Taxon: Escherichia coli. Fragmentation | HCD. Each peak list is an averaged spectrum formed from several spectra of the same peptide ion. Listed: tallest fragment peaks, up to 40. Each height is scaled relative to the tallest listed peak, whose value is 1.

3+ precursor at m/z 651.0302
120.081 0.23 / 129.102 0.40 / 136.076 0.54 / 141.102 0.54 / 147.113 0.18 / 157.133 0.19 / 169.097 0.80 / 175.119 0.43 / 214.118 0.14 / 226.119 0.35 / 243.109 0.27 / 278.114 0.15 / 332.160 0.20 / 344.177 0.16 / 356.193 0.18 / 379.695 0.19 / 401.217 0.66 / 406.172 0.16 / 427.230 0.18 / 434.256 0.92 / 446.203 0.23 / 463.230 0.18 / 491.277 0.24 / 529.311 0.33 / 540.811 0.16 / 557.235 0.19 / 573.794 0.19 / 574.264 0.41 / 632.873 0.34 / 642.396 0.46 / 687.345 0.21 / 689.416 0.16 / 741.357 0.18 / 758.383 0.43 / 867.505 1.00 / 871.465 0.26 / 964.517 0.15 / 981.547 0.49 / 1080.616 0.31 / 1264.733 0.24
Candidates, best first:
1. PAYNQIAIVNPQLKPER (99%)
PTMs: none; Intensity explained: 87%; Cleavages seen: 13 of 16; Residues whose order the peaks leave open: P1-A2, P11-Q12, P15-E16
Peaks accounted for: 136.076 -> immonium Y | 141.102 -> a2 | 169.097 -> b2 | 175.119 -> y1 | 214.118 -> int VN | 226.119 -> int PQ | 243.109 -> int NQ | 278.114 -> int YN | 332.160 -> b3 | 356.193 -> int NQI | 401.217 -> y3 | 406.172 -> int YNQ | 427.230 -> int NQIA | 434.256 -> y7^2 | 446.203 -> b4 | 491.277 -> y8^2 | 529.311 -> y4 | 540.811 -> y9^2 | 557.235 -> b5-17 | 574.264 -> b5 | 632.873 -> y11^2 | 642.396 -> y5 | 687.345 -> b6 | 689.416 -> y12^2 | 741.357 -> b7-17 | 758.383 -> b7 | 867.505 -> y7 | 871.465 -> b8 | 964.517 -> y8-17 | 981.547 -> y8 | 1080.616 -> y9 | 1264.733 -> y11